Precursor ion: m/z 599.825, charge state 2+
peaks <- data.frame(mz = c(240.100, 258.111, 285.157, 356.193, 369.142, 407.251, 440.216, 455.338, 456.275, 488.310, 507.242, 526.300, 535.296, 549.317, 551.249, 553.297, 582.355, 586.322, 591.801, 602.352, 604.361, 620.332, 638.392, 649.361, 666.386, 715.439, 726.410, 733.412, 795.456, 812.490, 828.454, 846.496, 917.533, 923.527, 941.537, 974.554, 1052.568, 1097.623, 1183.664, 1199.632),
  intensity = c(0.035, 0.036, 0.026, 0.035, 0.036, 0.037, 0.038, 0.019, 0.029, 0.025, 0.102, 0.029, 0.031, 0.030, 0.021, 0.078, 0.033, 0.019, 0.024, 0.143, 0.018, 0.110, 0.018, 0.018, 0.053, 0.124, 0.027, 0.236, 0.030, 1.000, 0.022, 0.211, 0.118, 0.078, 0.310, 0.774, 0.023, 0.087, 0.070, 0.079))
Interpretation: EQEPLNDLIK
Probability: 99%
Modifications: none
Elemental formula: C52H87N13O19
Source protein: MOB kinase activator 1 B (AM587_10010404, W2GCJ7)
Location: 198-207
Taxon: Phytophthora nicotianae
Precursor neutral mass: 1197.635 Da
Annotated peaks: b2-H2O = 240.10, b2 = 258.11, b3-H2O = 369.14, int(PLND) = 440.22, y4 = 488.31, y9-H2O^2 = 526.30, y9^2 = 535.30, int(PLNDL) = 553.30, y5 = 602.35, int(PLNDLI) = 666.39, y6 = 715.44, y7-NH3 = 795.46, y7 = 812.49, y8-H2O = 923.53, y8 = 941.54, y9-NH3 = 1052.57

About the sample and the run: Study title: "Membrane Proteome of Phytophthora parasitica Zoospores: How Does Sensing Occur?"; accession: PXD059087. Species of origin: Phytophthora nicotianae. Recorded for this sample: material: zoospore flagella membrane fraction; time: zoospore stage; medium: V8 liquid medium, then 2% water agar for 7 days, zoospores released in water; extract: membrane-enriched (Mem-PER), SDS-PAGE gel band in-gel tryptic digest. The protease here was trypsin. Note that the instrument was timsTOF Pro.